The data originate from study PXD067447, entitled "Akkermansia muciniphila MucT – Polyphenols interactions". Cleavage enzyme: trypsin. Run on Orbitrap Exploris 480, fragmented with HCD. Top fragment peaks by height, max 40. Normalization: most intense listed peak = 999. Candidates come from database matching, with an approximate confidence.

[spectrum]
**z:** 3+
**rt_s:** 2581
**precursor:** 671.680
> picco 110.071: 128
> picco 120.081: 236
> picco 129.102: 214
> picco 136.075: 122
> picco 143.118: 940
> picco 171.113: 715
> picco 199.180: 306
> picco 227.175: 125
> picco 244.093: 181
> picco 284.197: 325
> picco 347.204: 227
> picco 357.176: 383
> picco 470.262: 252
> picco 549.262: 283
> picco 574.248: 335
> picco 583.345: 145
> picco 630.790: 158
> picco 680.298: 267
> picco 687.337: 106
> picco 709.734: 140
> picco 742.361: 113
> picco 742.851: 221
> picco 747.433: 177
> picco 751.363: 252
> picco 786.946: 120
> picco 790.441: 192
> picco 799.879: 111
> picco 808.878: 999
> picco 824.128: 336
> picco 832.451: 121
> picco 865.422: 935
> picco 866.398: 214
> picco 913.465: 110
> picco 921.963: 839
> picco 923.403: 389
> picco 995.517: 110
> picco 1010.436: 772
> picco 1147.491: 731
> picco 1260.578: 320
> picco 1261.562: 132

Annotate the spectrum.
* 808.88 = y14++
* 143.12 = a2
* 865.42 = y15++
* 921.96 = y16++
* 1010.44 = y9
* 1147.49 = y10
* 171.11 = b2
* 923.40 = y8
* 357.18 = IDQ internal
* 574.25 = y10++
* 284.20 = b3
* 1260.58 = y11
* 199.18 = II-CO internal
* 549.26 = y5
* 680.30 = y6
* 751.36 = y13++
* 470.26 = IIDQ internal
* 347.20 = y3
* 742.85 = y13-NH3++
* 244.09 = DQ internal
* 630.79 = y11++
* 110.07 = imm. H
* 227.18 = II internal
* 742.36 = y13-H2O++
* 799.88 = y14-H2O++
* 687.34 = y12++

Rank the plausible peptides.
AVIIDQLLHSGWMSDATR, almost certain

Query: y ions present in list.
y3, y5, y6, y8, y9, y10, y11, y12, y13, y14, y15 and y16.

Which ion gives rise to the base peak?
That's y14++ at m/z 808.878, in other words the last 14 residues (DQLLHSGWMSDATR), charge 2+.

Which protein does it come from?
Uncharacterized protein (Amuc_2123, B2UPQ4), residues 493 to 510.